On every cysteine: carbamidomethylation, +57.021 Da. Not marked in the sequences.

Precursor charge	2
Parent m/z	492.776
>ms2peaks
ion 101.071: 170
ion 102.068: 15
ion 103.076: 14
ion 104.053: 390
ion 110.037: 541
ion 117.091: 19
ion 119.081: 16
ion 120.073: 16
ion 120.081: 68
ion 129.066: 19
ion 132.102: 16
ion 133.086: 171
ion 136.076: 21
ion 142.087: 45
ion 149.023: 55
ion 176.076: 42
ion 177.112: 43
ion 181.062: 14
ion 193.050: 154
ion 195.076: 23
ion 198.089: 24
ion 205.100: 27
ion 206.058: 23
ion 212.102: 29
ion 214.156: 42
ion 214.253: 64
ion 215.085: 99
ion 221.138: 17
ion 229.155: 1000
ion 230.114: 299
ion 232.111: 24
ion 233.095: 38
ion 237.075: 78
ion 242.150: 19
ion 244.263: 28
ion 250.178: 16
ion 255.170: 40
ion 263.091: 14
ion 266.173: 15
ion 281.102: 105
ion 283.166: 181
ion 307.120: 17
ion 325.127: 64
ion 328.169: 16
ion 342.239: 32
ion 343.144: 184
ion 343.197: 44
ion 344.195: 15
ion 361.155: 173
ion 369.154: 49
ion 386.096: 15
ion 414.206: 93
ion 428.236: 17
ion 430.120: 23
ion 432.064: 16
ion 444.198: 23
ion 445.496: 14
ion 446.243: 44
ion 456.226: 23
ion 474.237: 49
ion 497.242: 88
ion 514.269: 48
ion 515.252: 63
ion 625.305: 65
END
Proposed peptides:
* [+42.0106]-WNKTAIPI (0.70)
* WNK[+42.0106]TAIPI (0.25)
Localization is not certain.
Precursor neutral mass: 983.537 Da
Fragment matches for the first candidate:
m/z 132.10: y1
m/z 229.16: y2
m/z 325.13: b2-18
m/z 342.24: y3
m/z 343.14: b2
m/z 344.20: internal NKT
m/z 625.31: b5-18

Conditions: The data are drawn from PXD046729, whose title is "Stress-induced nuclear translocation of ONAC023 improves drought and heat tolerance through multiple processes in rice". Sample: Oryza sativa. Source instrument: LTQ Orbitrap Velos.